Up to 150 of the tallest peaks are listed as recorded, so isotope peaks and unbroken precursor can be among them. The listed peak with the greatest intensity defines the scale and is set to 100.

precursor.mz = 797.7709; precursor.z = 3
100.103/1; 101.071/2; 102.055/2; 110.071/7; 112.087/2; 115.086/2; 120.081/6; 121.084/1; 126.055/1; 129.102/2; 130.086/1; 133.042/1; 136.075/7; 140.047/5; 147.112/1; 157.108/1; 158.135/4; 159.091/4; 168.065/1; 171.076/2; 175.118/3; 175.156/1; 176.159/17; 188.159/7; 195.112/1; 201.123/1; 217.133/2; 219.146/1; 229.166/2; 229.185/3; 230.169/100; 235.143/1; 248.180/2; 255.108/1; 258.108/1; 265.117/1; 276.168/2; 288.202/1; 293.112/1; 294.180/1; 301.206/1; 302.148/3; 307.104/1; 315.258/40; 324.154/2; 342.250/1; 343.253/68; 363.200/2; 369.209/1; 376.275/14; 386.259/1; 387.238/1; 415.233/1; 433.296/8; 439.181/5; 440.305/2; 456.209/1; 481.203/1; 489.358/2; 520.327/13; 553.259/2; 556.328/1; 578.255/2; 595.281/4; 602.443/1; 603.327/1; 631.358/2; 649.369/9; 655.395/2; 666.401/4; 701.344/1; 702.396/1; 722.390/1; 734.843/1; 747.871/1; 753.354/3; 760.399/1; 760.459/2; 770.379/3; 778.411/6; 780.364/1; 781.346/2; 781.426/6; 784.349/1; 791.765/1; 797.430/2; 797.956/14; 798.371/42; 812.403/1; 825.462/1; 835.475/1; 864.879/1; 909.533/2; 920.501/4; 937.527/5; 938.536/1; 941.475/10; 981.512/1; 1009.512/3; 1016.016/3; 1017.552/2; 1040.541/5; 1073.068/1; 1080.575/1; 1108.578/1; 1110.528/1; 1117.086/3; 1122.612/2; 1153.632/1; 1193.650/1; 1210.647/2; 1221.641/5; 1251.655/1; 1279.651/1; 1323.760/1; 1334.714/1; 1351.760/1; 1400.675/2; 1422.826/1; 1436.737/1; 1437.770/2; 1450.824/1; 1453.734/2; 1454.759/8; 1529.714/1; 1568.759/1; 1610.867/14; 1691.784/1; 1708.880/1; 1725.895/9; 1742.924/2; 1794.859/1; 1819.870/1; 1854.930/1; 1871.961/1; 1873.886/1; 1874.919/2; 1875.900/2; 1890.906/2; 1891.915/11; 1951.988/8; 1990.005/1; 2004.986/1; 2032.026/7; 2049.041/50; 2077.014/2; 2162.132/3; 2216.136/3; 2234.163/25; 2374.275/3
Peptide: [+229.1629]-LPPEDRPFGIVYEESGK[+229.1629] (0.99)
PTMs: a TMT 6/10/11-plex tag on the N-terminus and a TMT 6/10/11-plex tag on K17
Calculated monoisotopic mass: 2390.2888 Da
Error: +0.9 ppm
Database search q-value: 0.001
Protein: Uncharacterized protein (NEMVEDRAFT_v1g246312, A7SN52)
Protein positions: 205-221
Protein's organism: Nematostella vectensis
Termini: one end was not made by the enzyme
Interpreted peaks:
imm(E) 102.055
imm(R-NH3) 112.087
imm(F) 120.081
imm(F)+i 121.084
imm(Y) 136.075
int. PP 195.112
whole tag 230.169
int. YE-CO 265.117
int. YE 293.112
int. PFG 302.148
a1 315.258
int. PPE 324.154
b1 343.253
y1 376.275
int. PFGI 415.233
y2 433.296
int. PPED 439.181
b2 440.305
y3 520.327
int. PPEDR 595.281
y4-H2O 631.358
y4 649.369
b4 666.401
y5-H2O 760.399
y5 778.411
b5 781.426
prec-H2O^3 791.765
a6 909.533
b6-NH3 920.501
b6 937.527
b6+i 938.536
y6 941.475
y16-H2O^2 1016.016
b7-NH3 1017.552
y7 1040.541
y8 1153.632
y9 1210.647
b9-NH3 1221.641
a10 1323.760
b10-NH3 1334.714
b10 1351.760
a11 1422.826
b11 1450.824
y11 1454.759
y12 1610.867
y13-NH3 1708.880
y13 1725.895
b13 1742.924
y14 1854.930
b14 1871.961
y15 1951.988
y16-NH3 2032.026
y16 2049.041

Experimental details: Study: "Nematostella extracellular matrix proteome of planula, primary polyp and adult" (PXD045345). This sample is of Nematostella vectensis origin. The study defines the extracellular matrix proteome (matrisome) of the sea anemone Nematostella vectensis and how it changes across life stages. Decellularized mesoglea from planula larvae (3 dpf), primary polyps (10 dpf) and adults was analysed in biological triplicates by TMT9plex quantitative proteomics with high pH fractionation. Sample details: material: decellularized mesoglea (extracellular matrix). Proteins were subjected to digestion with trypsin. Data acquired on Q Exactive.